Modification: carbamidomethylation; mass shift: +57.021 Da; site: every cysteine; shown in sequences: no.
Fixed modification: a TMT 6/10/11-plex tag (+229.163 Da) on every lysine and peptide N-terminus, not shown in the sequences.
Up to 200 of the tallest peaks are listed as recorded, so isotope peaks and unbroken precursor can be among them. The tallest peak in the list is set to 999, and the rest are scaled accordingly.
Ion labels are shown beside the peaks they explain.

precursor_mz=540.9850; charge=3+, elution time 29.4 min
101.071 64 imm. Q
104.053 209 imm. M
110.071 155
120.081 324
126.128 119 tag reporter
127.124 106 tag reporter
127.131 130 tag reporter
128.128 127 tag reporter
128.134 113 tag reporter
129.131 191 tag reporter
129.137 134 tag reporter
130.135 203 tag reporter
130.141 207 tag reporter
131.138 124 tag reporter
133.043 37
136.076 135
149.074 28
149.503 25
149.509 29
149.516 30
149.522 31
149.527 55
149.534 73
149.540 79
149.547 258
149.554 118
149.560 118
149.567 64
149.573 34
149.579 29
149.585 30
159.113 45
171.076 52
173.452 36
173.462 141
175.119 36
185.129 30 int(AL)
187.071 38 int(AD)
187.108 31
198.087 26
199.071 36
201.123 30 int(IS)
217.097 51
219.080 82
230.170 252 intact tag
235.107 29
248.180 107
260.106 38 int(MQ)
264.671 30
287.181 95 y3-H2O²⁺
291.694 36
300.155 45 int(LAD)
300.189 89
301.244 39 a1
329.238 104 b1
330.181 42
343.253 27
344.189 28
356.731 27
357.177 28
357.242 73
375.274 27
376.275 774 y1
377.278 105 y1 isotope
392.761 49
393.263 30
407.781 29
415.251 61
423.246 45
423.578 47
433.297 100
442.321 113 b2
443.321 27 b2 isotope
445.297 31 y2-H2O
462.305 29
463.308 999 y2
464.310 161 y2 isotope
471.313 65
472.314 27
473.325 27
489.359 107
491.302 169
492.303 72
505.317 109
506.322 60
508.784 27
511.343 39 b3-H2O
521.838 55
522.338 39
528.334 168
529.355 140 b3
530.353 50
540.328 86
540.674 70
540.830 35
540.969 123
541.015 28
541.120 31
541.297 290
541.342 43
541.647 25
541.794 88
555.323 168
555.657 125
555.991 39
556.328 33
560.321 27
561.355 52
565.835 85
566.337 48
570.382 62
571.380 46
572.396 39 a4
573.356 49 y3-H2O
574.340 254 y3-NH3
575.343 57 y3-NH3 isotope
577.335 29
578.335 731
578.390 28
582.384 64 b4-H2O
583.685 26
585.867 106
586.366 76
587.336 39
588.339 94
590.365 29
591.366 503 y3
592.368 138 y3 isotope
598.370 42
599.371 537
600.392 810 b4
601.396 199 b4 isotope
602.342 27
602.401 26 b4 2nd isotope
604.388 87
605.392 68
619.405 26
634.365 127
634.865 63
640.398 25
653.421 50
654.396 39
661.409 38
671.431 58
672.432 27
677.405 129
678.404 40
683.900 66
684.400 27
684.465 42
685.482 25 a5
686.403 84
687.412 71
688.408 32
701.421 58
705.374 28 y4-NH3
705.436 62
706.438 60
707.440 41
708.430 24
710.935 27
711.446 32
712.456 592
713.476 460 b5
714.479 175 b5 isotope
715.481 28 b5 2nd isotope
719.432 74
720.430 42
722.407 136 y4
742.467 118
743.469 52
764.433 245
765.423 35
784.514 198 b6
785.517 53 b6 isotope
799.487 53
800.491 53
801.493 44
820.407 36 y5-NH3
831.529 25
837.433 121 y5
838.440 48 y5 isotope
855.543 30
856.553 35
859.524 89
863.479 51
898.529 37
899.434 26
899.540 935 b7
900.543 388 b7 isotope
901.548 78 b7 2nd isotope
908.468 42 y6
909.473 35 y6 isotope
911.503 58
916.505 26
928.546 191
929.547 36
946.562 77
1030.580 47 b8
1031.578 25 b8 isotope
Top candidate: VISALADMQSK
Conf.: confident
Theoretical neutral mass: 1619.9322 Da
Precursor mass error: +0.6 ppm
Matched intensity: 48%
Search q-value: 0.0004
Source protein: Kinesin-like protein KIF1C (KIF1C, O43896)
Order taken from the database: none

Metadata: Organism(s): Homo sapiens. Experimental condition: material: sperm from semen; clinical group: normal. The proteins were cleaved with trypsin. Measured on Orbitrap Fusion (HCD).